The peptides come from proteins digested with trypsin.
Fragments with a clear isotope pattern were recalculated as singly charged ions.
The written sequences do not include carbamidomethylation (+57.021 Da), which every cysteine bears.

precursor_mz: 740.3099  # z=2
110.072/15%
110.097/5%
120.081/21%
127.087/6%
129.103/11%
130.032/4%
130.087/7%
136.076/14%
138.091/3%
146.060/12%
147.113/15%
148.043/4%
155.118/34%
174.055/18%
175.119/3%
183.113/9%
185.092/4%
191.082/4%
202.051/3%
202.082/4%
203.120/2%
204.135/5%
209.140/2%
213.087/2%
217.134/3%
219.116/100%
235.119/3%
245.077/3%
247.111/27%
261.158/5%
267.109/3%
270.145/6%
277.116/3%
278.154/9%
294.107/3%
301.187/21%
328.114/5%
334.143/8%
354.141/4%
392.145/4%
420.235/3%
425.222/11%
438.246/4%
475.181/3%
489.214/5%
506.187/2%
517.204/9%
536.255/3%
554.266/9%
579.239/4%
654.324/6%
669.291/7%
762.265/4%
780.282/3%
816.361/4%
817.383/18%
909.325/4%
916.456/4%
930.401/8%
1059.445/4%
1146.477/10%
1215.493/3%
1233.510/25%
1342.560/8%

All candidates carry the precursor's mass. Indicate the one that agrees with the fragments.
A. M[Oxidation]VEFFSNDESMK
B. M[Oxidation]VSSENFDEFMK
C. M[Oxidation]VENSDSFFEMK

Which one? B, M[Oxidation]VSSENFDEFMK.

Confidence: 0.99
Peak annotations: 147.113 y1, 278.154 y2, 425.222 y3, 554.266 y4, 669.291 y5, 816.361 y6, 930.401 y7, 1059.445 y8, 1146.477 y9, 1233.510 y10, 247.111 b2, 334.143 b3, 129.103 y1-H2O, 130.087 y1-NH3, 536.255 y4-H2O, 1215.493 y10-H2O, 183.113 b2-CH4SO, 270.145 b3-CH4SO, 909.325 b8-NH3, 219.116 a2, 245.077 int(DE), 277.116 int(EF), 392.145 int(FDE), 506.187 int(ENFD), 120.081 immonium F